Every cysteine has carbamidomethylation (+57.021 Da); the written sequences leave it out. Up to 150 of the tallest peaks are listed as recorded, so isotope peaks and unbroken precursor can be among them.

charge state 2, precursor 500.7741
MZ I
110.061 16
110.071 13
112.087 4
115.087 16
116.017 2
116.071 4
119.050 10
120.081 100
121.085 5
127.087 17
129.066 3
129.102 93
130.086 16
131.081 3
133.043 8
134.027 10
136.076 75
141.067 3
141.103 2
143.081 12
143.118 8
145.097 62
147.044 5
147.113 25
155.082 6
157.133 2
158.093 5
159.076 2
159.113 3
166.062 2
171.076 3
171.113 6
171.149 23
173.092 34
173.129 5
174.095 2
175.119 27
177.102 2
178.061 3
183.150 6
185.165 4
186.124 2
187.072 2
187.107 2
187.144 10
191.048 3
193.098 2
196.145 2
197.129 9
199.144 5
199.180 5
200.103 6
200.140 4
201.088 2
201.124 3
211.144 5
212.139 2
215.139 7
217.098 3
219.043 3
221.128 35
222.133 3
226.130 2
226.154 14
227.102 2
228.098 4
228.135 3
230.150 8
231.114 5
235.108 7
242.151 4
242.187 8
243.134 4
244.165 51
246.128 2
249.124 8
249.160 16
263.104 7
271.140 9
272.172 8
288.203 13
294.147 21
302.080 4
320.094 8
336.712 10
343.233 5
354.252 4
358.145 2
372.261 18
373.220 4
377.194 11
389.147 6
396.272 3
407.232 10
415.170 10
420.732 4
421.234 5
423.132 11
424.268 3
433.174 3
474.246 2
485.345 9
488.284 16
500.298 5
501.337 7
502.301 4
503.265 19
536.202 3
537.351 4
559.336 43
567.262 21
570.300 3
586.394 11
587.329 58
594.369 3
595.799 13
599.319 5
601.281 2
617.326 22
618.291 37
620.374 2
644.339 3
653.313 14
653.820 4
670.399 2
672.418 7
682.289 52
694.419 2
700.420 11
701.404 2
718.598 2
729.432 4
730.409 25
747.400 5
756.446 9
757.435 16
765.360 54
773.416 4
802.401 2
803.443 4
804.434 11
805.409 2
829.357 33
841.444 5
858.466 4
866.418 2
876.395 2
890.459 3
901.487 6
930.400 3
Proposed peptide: AAQLEAELR
P(correct): 0.90
Modified residues: none
Theoretical neutral mass: 999.5349 Da
Bond coverage: 6 of 8
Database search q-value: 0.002
Protein match: Remorin C-terminal domain-containing protein (LOC100845002, I1I574)
Order taken from the database: A6-E7
Explained peaks: 175.12 = y1, 288.20 = y2, 488.28 = y4, 617.33 = y5, 730.41 = y6, 858.47 = y7, 143.08 = b2, 271.14 = b3, 158.09 = y1-NH3, 599.32 = y5-H2O, 841.44 = y7-NH3, 420.73 = y7-H2O²⁺, 115.09 = a2, 112.09 = imm(R-NH3)

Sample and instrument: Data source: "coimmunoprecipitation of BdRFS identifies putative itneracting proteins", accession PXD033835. The sample is from Brachypodium distachyon. Co-IP eluates run briefly on 12.5% SDS-PAGE, excised as single band, reduced, alkylated, in-gel trypsin digested; nanoLC on C18 PepMap 25 cm, 30 min gradient; Q Exactive HF-X top-15 DDA with HCD. Recorded for this sample: material: leaf; health: healthy; extract: co-immunoprecipitation eluate, in-gel trypsin digest. The sample was digested using trypsin. Peaks come from MaxQuant's processed lists, in which most multiply charged fragments are given as 1+.